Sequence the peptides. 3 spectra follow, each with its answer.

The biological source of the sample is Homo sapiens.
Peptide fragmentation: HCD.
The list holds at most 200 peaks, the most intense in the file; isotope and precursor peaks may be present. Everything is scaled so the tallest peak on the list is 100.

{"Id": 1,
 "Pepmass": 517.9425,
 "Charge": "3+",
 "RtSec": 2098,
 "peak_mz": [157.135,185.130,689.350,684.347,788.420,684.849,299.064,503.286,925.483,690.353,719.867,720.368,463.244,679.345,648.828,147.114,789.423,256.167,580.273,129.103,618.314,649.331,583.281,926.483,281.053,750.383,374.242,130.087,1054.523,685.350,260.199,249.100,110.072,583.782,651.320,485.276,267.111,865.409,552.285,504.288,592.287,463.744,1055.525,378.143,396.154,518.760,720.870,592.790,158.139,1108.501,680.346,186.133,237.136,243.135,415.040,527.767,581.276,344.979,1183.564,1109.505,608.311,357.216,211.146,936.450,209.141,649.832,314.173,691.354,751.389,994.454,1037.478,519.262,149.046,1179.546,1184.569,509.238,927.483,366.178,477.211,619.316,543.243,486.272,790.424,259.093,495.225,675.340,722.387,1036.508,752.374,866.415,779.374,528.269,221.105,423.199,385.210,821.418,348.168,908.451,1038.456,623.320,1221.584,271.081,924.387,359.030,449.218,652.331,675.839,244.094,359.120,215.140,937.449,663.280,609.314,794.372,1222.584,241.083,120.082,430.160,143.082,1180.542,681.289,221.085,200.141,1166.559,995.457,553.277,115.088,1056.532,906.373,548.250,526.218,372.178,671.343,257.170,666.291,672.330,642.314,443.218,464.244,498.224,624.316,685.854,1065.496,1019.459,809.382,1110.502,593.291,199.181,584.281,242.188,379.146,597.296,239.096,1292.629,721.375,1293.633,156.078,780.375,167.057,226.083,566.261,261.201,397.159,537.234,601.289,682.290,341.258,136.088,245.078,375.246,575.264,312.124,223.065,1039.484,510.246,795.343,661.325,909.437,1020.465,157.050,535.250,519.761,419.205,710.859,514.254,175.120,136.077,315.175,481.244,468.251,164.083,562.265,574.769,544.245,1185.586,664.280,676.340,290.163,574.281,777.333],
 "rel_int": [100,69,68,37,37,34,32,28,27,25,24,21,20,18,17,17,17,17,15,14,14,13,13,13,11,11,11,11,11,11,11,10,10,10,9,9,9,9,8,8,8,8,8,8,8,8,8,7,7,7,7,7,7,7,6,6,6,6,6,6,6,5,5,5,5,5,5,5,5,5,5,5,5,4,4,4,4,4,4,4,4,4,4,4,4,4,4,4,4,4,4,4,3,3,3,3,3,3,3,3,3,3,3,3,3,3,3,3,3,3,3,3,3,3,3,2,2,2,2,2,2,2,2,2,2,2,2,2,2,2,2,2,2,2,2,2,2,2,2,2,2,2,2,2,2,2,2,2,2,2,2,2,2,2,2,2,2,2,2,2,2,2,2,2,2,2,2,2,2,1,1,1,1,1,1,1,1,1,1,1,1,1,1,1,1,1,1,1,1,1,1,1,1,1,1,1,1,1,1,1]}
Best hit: LAALEEHVADENLK (0.99)
Calculated mass: 1550.7940 Da; Share of listed intensity explained: 73%; Species: Homo sapiens; Residues whose order the peaks leave open: none
What each peak is: immonium H at 110.072, internal-AA-CO at 115.088, y1-H2O at 129.103, y1-NH3 at 130.087, internal-AA at 143.082, y1 at 147.114, a2 at 157.135, a2 13C at 158.139, b2 at 185.130, b2 13C at 186.133, internal-HV-CO at 209.141, internal-LE-CO at 215.140, internal-EN-H2O at 226.083, internal-HV at 237.136, internal-EE-H2O at 241.083, y2-H2O at 242.188, internal-LE at 243.135, internal-EN at 244.094, internal-DE at 245.078, internal-EH-H2O at 249.100, b3 at 256.167, b3 13C at 257.170, internal-EE at 259.093, y2 at 260.199, y2 13C at 261.201, internal-EH at 267.111, internal-ALE at 314.173, internal-ALE 13C at 315.175, internal-EHV-H2O at 348.168, y3-NH3 at 357.216, internal-DEN at 359.120, internal-EHV at 366.178, internal-LEE at 372.178, y3 at 374.242, y3 13C at 375.246, internal-EEH-H2O at 378.143, internal-EEH-H2O 13C at 379.146, internal-AALE at 385.210, internal-EEH at 396.154, internal-EEH 13C at 397.159, internal-HVAD at 423.199, internal-ADEN at 430.160, internal-ALEE at 443.218, y8++ at 463.244, y8++ 13C at 463.744, y8++ 13C2 at 464.244, y4-H2O at 485.276, internal-EEHV at 495.225, y4 at 503.286, y4 13C at 504.288, internal-LEEH at 509.238, internal-LEEH 13C at 510.246, y9++ at 527.767, y9++ 13C at 528.269, y10-H2O++ at 583.281, y10-H2O++ 13C at 583.782, y10-H2O++ 13C2 at 584.281, y10++ at 592.287, y10++ 13C at 592.790, y10++ 13C2 at 593.291, y5-NH3 at 601.289, y5 at 618.314, y5 13C at 619.316, y11++ at 648.828, y11++ 13C at 649.331, y11++ 13C2 at 649.832, y6-H2O at 671.343, y6-NH3 at 672.330, y12-H2O++ at 675.340, y12-H2O++ 13C at 675.839, y12-H2O++ 13C2 at 676.340, y12++ at 684.347, y12++ 13C at 684.849, y12++ 13C2 at 685.350, y12++ 13C3 at 685.854, y6 at 689.350, y6 13C at 690.353, y6 13C2 at 691.354, y13-H2O++ at 710.859, y13++ at 719.867, y13++ 13C at 720.368, y13++ 13C2 at 720.870, y13++ 13C3 at 721.375, y7 at 788.420, y7 13C at 789.423, y7 13C2 at 790.424, y8-NH3 at 908.451, y8 at 925.483, y8 13C at 926.483, y8 13C2 at 927.483, y9-H2O at 1036.508, y9 at 1054.523, y9 13C at 1055.525, y9 13C2 at 1056.532, y10 at 1183.564, y10 13C at 1184.569, b12 at 1292.629, b12 13C at 1293.633

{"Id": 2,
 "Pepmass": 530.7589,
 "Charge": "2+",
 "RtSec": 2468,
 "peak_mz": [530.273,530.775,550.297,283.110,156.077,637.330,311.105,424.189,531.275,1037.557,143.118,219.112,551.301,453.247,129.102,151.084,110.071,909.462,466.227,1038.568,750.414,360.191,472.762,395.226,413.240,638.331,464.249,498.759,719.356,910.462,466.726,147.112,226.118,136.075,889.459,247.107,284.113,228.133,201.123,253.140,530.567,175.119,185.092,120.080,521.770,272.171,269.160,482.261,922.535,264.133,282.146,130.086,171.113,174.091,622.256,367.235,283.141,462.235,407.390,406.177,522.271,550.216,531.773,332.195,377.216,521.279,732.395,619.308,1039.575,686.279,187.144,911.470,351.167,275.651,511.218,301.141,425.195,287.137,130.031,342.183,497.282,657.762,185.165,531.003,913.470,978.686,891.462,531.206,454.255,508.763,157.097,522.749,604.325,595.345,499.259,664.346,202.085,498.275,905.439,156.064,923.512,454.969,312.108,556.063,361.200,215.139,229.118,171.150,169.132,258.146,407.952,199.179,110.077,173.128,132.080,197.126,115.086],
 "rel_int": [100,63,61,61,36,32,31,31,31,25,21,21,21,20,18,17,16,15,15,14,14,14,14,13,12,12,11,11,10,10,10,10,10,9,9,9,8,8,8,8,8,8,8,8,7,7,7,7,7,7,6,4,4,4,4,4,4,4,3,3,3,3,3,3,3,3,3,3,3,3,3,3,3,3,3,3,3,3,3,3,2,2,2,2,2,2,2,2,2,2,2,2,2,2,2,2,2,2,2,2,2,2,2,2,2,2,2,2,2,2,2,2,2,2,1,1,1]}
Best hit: M(+15.99)YLSPPSIH (0.99)
Calculated mass: 1059.5059 Da; Share of listed intensity explained: 42%; Species: Homo sapiens; Residues whose order the peaks leave open: P6-S7
What each peak is: immonium H at 110.071, immonium Y at 136.075, y1 at 156.077, internal-SP-CO at 157.097, internal-LS-CO at 173.128, internal-SP at 185.092, internal-LS at 201.123, b2-CH4SO at 247.107, internal-SPP-H2O at 264.133, y2 at 269.160, y5++ at 275.651, internal-SPP at 282.146, a2 at 283.110, a2 13C at 284.113, b2 at 311.105, b2 13C at 312.108, b3-CH4SO at 360.191, internal-LSPP at 395.226, b3-H2O at 406.177, b3 at 424.189, b3 13C at 425.195, y4 at 453.247, parent-CH4SO++ at 498.759, parent-CH4SO++ 13C at 499.259, b4 at 511.218, y5 at 550.297, y5 13C at 551.301, y6 at 637.330, y6 13C at 638.331, y7-H2O at 732.395, y7 at 750.414, b8 at 905.439, y8 at 913.470

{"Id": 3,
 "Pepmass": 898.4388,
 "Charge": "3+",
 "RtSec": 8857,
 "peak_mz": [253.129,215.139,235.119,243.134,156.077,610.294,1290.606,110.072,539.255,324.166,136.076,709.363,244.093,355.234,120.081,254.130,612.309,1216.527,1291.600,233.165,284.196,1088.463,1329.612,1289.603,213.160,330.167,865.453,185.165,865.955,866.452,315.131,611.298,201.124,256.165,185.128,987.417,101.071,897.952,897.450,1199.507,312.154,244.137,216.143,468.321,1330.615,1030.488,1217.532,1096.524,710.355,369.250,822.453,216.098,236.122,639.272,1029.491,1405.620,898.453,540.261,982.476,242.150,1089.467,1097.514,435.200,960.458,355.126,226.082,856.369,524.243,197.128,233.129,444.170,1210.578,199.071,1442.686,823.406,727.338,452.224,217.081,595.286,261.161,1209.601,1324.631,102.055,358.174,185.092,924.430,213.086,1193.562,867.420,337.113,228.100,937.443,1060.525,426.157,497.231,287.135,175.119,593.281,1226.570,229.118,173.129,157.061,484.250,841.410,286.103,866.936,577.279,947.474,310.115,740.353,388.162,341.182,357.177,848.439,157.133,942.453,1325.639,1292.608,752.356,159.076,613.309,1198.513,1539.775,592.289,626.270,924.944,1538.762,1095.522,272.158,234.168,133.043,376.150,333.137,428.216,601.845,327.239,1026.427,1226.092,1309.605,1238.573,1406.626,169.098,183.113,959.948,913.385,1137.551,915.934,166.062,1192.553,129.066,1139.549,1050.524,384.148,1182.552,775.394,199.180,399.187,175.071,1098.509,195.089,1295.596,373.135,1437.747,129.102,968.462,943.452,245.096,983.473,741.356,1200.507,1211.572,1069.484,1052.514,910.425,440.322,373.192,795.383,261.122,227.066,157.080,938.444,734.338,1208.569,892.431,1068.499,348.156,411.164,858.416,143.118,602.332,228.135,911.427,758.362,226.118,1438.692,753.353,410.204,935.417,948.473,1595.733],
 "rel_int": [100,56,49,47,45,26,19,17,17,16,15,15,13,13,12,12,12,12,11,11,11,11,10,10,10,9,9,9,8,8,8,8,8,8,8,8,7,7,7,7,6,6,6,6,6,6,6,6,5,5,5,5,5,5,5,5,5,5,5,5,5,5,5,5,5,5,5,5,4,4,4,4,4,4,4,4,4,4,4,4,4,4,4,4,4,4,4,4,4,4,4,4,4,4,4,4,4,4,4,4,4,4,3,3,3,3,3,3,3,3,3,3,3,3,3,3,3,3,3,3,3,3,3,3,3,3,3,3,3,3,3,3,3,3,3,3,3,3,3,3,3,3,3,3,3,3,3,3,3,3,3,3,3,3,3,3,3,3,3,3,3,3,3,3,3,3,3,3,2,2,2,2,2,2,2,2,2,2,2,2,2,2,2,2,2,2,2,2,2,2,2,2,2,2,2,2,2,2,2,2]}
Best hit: IESSSASLAN(+0.98)GHTLDLNC(+57.02)LVASQAPH (0.95)
Calculated mass: 2692.2763 Da; Share of listed intensity explained: 56%; Species: Homo sapiens; Residues whose order the peaks leave open: S4-L8, N10-H12, T13-L14
What each peak is: immonium Q at 101.071, immonium E at 102.055, immonium H at 110.072, immonium C(cam) at 133.043, y1 at 156.077, internal-SS-H2O at 157.061, y1 13C at 157.080, internal-LA-CO at 157.133, internal-SA at 159.076, internal-AP at 169.098, internal-SL-CO at 173.129, internal-SS at 175.071, internal-SL-H2O at 183.113, internal-LA at 185.128, internal-LV-CO at 185.165, internal-GH at 195.089, internal-ES-H2O at 199.071, internal-SL at 201.124, internal-LV at 213.160, a2 at 215.139, internal-SQ at 216.098, a2 13C at 216.143, internal-ES at 217.081, internal-LN at 228.135, internal-LD at 229.118, y2-H2O at 235.119, y2-H2O 13C at 236.122, b2 at 243.134, internal-AN(+0.98)G at 244.093, b2 13C at 244.137, internal-AN(+0.98)G 13C at 245.096, y2 at 253.129, y2 13C at 254.130, internal-ASL at 272.158, internal-LVA at 284.196, internal-ASQ at 287.135, internal-N(+0.98)GH at 310.115, b3-H2O at 312.154, y3 at 324.166, b3 at 330.167, internal-LAN(+0.98)G at 357.177, internal-ASQA at 358.174, internal-C(+57.02)LV at 373.192, internal-LNC(+57.02) at 388.162, b4-H2O at 399.187, internal-N(+0.98)GHT at 411.164, y4-NH3 at 435.200, y4 at 452.224, y5 at 539.255, y5 13C at 540.261, y6-H2O at 592.289, y6 at 610.294, y6 13C at 611.298, y7 at 709.363, y13-H2O++ at 710.355, b15-NH3++ at 734.338, y8 at 822.453, y16-NH3++ at 858.416, parent-H2O+++ at 892.431, y17-NH3++ at 915.934, y17++ at 924.430, y18++ at 959.948, y18++ 13C at 960.458, y9 at 982.476, y9 13C at 983.473, y10 at 1096.524, y11 at 1209.601, y24++ at 1226.092, b13-H2O at 1238.573, y25++ at 1290.606, y12 at 1324.631, y12 13C at 1325.639, y14 at 1538.762, y14 13C at 1539.775